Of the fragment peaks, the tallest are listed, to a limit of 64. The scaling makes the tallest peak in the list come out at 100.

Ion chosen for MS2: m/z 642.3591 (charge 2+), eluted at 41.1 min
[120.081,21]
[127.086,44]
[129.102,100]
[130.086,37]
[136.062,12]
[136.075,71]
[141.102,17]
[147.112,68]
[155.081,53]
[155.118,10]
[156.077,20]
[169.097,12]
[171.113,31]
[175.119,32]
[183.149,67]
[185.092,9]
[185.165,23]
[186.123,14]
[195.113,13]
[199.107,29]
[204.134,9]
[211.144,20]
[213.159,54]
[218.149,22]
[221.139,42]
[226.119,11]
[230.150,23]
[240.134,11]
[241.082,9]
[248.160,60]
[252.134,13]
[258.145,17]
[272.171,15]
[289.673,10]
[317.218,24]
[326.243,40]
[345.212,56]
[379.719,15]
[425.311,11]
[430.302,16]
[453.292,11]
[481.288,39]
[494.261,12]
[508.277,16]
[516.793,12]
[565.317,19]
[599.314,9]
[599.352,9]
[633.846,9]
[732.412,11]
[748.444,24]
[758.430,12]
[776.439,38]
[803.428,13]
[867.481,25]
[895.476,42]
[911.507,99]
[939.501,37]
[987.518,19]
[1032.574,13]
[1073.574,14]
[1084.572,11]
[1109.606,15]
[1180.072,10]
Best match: (+26.02)-ALNRPPTYPTK
Confidence: 0.85
Competing matches: something unlisted (prob. 0.15)
Modifications: an acetaldehyde adduct on the N-terminus | Theoretical neutral mass: 1282.7034 Da | Explained intensity: 50% | Backbone bonds with an ion: 7 of 10
Labelled peaks: 129.102 (y1-H2O), 130.086 (y1-NH3), 136.075 (imm. Y), 147.112 (y1), 183.149 (a2), 211.144 (b2), 230.150 (y2-H2O), 248.160 (y2), 289.673 (b5++), 345.212 (y3), 379.719 (b7-H2O++), 453.292 (a4), 481.288 (b4), 508.277 (y4), 633.846 (precursor-NH3++), 748.444 (a7), 758.430 (b7-H2O), 776.439 (b7), 803.428 (y7), 911.507 (a8), 939.501 (b8), 1073.574 (y9)

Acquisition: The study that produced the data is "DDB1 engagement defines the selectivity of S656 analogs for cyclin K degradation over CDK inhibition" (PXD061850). Sample: Homo sapiens. Recorded for this sample: strain: OCI-AML5; material: cells. Protease: trypsin. Data were collected with HCD fragmentation on Q Exactive HF.